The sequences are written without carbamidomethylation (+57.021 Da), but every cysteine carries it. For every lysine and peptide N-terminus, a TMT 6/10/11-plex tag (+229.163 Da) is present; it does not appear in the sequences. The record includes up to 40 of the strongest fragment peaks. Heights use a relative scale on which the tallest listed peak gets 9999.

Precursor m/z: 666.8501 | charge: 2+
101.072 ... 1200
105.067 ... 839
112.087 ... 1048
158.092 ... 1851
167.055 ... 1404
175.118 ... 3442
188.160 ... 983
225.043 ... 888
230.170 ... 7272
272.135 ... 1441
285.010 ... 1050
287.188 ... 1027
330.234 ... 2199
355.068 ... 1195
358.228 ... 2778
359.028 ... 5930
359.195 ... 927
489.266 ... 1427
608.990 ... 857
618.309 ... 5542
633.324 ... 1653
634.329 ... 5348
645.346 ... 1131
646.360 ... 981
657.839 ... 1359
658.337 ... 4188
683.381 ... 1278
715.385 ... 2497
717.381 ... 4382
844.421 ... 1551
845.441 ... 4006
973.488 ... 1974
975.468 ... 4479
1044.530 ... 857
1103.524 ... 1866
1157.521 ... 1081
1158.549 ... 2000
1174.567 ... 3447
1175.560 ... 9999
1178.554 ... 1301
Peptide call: QMEVQQANR [0.99]
Chemical formula: C51[13C]4H94N17[15N]O18S
Matched intensity: 54%
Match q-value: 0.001
Protein's organism: Gallus gallus
Order not fixed by the main ion series: none
What each peak is: 101.072 (Imm-Q); 112.087 (Imm-R-NH3); 158.092 (y1-NH3); 175.118 (y1); 230.170 (whole tag); 272.135 (y2-NH3); 330.234 (a1); 358.228 (b1); 489.266 (b2); 618.309 (b3); 657.839 (precursor-H2O^2); 658.337 (precursor-NH3^2); 715.385 (y6); 717.381 (b4); 844.421 (y7); 845.441 (b5); 973.488 (b6); 975.468 (y8); 1044.530 (b7)

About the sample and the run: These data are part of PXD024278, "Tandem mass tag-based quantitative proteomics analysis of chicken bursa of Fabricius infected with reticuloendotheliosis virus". Source organism: Gallus gallus. Conditions of this sample: strain: specific-pathogen-free chicken; material: bursa of Fabricius; fraction: 8. Protein cleavage by trypsin. Spectra were recorded on Q Exactive Plus using HCD fragmentation.